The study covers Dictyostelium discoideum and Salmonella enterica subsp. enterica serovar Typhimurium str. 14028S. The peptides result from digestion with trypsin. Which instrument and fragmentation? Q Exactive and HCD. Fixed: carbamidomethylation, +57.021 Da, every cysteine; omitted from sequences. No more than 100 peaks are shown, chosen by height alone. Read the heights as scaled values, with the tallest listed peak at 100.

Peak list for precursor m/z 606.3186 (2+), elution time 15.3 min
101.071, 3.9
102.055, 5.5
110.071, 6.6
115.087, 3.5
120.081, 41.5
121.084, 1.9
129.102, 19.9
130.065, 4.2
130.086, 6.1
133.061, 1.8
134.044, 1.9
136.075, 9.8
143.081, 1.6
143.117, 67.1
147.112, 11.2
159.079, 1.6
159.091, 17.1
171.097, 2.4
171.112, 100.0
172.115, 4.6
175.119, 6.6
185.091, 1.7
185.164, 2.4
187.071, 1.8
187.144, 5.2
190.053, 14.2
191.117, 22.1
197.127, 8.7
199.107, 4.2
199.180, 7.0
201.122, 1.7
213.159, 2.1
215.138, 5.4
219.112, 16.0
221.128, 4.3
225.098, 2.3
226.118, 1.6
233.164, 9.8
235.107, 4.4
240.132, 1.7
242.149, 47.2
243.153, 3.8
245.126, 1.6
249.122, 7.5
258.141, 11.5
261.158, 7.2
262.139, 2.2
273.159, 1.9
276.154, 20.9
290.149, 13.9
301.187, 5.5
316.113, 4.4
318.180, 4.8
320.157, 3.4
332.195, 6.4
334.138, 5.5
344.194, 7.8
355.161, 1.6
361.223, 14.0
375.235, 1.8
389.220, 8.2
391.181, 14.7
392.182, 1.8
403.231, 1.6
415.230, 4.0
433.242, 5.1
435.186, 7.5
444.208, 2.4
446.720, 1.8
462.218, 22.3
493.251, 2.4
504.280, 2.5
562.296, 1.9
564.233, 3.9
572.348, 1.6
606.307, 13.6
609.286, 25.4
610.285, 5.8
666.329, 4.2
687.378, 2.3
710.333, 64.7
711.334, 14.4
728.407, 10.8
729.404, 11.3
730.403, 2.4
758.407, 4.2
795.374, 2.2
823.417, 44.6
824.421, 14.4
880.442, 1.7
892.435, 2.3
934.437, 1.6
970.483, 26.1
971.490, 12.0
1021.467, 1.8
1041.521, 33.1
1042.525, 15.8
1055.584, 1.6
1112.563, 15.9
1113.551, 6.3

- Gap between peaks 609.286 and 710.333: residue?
  Gap 101.047: threonine (T), residue mass 101.048.

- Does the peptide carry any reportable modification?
  No, none.

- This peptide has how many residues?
  Residues: 11.

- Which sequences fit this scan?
  VAAFITFADEK 0.99

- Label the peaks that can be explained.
  imm. E 102.055, internal AA-28 115.087, imm. F 120.081, imm. F isotope 121.084, y1-18 129.102, y1-17 130.086, internal AA 143.081, a2 143.117, y1 147.112, b2 171.112, b2 isotope 172.115, internal AD 187.071, internal IT-28 187.144, internal AF-28 191.117, internal IT-18 197.127, internal IT 215.138, internal AF 219.112, internal TF-28 221.128, internal FI-28 233.164, b3 242.149, b3 isotope 243.153, internal TF 249.122, y2-18 258.141, internal FI 261.158, y2 276.154, internal AAF 290.149, internal ADE 316.113, internal TFA 320.157, internal AFI 332.195, internal FAD 334.138, a4 361.223, b4 389.220, y3 391.181, y3 isotope 392.182, internal AAFI 403.231, internal AFIT 433.242, internal TFAD 435.186, y4-18 444.208, y4 462.218, y5 609.286, y5 isotope 610.285, y6 710.333, y6 isotope 711.334, y7 823.417, y7 isotope 824.421, y8 970.483, y8 isotope 971.490, y9 1041.521, y9 isotope 1042.525, y10 1112.563

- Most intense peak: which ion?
  It is b2 at m/z 171.112: the first 2 residues (VA), charge 1+.

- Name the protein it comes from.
  RNA-binding region RNP-1 domain-containing protein (DDB_G0275459, Q75K16, Dictyostelium discoideum), residues 115 to 125.

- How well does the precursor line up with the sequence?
  The calculated value is m/z 606.3190, and the resulting error is -0.6 ppm.

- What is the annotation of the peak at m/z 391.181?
  The peak at m/z 391.181 comes from y3, that is, the last 3 residues (DEK), charge 1+.